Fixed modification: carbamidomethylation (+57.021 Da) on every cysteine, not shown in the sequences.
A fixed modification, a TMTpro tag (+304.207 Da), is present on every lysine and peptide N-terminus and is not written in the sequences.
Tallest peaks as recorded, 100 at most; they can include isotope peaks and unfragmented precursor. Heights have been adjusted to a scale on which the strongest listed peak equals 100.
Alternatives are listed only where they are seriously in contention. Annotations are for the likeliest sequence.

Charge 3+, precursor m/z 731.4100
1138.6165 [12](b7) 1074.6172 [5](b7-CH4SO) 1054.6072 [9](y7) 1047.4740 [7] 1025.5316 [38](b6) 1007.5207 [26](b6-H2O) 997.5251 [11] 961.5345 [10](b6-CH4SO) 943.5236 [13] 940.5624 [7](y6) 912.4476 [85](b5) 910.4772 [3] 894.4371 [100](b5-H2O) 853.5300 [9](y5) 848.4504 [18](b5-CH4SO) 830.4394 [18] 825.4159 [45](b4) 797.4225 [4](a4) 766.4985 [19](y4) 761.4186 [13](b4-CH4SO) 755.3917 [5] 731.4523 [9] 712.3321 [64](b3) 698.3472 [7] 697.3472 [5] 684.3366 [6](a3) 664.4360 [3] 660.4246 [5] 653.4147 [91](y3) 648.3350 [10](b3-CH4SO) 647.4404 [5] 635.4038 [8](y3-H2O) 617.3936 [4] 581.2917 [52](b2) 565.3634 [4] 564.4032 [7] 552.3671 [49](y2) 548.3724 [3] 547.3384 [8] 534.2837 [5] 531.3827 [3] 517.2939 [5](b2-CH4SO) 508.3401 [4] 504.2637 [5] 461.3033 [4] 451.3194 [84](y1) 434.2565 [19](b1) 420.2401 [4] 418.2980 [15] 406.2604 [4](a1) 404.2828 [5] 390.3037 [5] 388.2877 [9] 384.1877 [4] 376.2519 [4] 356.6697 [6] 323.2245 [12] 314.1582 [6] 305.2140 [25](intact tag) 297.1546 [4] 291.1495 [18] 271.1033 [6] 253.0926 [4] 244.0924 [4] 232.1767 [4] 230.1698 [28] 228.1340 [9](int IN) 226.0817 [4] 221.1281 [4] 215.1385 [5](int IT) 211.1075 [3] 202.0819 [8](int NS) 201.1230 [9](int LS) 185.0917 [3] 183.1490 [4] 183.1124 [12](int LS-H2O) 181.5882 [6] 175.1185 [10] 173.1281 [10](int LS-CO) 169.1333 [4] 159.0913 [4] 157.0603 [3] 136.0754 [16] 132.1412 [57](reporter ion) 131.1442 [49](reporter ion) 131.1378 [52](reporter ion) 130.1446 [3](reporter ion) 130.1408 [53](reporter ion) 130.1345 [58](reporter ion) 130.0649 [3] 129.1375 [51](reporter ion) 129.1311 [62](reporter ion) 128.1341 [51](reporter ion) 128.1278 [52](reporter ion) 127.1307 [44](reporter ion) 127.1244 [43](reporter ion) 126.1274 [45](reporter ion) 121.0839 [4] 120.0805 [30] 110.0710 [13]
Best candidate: EM(+15.99)MLSIINSSITTK (high)
PTMs: oxidation on M2
Formula: C82[13C]14H168N18[15N]4O30S2
Calculated monoisotopic mass: 2191.2089 Da
Intensity explained: 79%
Backbone bonds with an ion: 13 of 13
Measured neutral mass: 2191.208 Da
Order not shown by the fragments: none

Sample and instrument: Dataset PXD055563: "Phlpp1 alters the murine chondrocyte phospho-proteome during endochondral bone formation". Species of origin: Mus musculus. Sample details: material: chondrocytes; extract: total protein (unenriched); fraction: 06. The sample was digested using trypsin. The experiment used Orbitrap Fusion Lumos as its mass spectrometer.